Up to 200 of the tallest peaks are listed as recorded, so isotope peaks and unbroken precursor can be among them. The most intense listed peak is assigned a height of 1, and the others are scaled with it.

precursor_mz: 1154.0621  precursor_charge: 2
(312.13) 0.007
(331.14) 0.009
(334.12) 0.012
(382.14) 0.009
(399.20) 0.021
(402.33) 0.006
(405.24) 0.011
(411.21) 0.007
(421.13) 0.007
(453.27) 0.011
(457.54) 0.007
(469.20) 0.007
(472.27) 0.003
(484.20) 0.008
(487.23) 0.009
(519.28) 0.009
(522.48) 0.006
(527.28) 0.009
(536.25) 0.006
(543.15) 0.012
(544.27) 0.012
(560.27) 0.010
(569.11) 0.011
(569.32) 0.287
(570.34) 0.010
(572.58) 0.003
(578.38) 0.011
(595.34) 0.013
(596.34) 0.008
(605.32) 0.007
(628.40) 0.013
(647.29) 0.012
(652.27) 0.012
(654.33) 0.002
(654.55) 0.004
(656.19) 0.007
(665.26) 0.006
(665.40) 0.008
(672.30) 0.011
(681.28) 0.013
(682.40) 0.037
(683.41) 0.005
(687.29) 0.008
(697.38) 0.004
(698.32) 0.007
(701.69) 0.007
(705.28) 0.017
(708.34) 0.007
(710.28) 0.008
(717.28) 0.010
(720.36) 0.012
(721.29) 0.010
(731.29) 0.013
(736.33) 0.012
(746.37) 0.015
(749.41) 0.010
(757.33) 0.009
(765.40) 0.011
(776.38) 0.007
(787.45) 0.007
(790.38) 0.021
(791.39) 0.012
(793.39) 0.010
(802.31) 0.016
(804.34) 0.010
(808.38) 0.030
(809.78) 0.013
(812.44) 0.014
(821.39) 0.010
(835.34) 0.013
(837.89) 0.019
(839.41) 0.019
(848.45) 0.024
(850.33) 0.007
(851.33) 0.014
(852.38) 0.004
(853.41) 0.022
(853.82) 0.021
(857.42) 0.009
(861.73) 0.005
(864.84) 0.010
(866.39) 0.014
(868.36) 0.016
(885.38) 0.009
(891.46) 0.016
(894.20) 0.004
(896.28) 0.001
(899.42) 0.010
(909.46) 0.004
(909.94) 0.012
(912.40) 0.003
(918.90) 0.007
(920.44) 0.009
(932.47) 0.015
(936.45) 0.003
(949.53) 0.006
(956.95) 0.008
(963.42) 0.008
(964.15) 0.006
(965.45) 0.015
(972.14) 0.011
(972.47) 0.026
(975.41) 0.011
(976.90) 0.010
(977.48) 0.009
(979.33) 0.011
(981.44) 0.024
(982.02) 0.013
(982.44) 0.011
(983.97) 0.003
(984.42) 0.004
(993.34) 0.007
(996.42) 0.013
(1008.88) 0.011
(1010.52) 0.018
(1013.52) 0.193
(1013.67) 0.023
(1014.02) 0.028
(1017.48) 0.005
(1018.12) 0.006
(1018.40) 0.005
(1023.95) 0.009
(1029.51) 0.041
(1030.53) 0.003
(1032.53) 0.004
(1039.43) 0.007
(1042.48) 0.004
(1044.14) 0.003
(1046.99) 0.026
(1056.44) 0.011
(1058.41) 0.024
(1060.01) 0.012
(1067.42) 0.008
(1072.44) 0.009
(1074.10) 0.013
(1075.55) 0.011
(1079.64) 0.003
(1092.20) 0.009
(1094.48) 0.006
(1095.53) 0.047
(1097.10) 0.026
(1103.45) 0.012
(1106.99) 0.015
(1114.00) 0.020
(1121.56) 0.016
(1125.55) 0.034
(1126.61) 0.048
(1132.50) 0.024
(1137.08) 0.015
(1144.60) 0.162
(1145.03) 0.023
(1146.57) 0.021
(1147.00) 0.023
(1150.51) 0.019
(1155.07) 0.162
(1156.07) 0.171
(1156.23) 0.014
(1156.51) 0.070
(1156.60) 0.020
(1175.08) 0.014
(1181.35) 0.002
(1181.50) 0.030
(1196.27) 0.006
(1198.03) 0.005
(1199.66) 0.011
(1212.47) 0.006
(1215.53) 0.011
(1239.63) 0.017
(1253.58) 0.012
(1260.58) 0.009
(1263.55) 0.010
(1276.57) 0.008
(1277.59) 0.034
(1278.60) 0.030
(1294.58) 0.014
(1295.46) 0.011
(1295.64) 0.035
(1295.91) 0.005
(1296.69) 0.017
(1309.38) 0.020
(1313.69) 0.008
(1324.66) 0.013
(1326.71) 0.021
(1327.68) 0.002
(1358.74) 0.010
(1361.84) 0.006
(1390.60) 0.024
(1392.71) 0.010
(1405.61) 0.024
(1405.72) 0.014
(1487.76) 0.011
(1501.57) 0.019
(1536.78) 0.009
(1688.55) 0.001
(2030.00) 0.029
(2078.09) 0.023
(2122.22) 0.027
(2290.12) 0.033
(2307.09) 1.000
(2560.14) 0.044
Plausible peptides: {"GTEAAGAM[Dioxidation]FLEAIPM[Oxidation]SIPPEVK": "very low"}
Identified fragments: 472.27: y4; 569.32: y5; 682.40: y6; 1013.52: y9; 1126.61: y10; 1326.71: y12; 1010.52: y19²⁺; 1125.55: y21²⁺; 721.29: b8; 868.36: b9; 981.44: b10; 1181.50: b12; 1294.58: b13; 949.53: y9-CH4SO; 469.20: b6-H2O; 850.33: b9-H2O; 963.42: b10-H2O; 1276.57: b13-H2O; 1145.03: parent-H2O²⁺; 2307.09: parent; 683.41: y6+i; 982.44: b10+i

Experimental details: The sample material stems from Homo sapiens. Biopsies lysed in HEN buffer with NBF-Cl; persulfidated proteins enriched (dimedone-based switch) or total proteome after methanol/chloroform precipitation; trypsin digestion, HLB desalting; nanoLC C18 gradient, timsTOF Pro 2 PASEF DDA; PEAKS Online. Experimental condition: material: esophageal biopsy. The enzyme used for digestion was trypsin. Spectrometer: timsTOF Pro 2.